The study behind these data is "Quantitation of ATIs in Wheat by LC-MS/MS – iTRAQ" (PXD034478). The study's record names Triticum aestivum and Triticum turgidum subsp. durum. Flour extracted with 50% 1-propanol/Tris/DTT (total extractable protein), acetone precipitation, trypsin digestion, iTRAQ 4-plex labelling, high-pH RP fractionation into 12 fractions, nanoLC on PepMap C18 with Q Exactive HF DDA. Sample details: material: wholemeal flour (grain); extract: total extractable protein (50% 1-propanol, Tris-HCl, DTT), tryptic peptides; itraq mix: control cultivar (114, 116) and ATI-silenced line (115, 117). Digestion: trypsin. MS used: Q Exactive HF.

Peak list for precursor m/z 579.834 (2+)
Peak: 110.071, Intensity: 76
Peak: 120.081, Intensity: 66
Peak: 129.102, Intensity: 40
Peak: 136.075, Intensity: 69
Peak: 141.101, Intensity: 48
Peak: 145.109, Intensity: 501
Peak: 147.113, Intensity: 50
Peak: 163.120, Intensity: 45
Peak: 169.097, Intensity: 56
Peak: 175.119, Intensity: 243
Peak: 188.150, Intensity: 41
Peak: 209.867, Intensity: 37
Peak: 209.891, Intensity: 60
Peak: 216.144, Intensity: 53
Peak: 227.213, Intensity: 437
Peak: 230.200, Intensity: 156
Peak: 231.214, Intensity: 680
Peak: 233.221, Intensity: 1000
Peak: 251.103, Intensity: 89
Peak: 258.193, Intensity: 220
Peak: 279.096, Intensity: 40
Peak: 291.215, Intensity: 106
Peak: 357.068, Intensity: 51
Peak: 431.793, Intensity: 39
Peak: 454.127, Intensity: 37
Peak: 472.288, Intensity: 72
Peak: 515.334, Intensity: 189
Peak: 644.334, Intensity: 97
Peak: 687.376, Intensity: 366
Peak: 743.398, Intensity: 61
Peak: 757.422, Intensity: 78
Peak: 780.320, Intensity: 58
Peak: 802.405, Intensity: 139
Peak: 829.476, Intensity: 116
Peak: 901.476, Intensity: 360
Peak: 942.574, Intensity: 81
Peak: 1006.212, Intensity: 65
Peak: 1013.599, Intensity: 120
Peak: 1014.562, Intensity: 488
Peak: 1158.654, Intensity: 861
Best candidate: (itraq4)-LVDGDVLQR (almost certain)
Modifications: an iTRAQ 4-plex tag on the N-terminus; Calculated mass: 1157.6526 Da; Share of listed intensity explained: 44%; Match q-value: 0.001; Residues the ladder does not order: G4-D5, L7-Q8
Fragment ions: whole tag = 145.109; y1 = 175.119; a1 = 230.200; b1 = 258.193; b3 = 472.288; y4 = 515.334; b5 = 644.334; y6 = 687.376; b6 = 743.398; y7 = 802.405; y8 = 901.476; p = 1158.654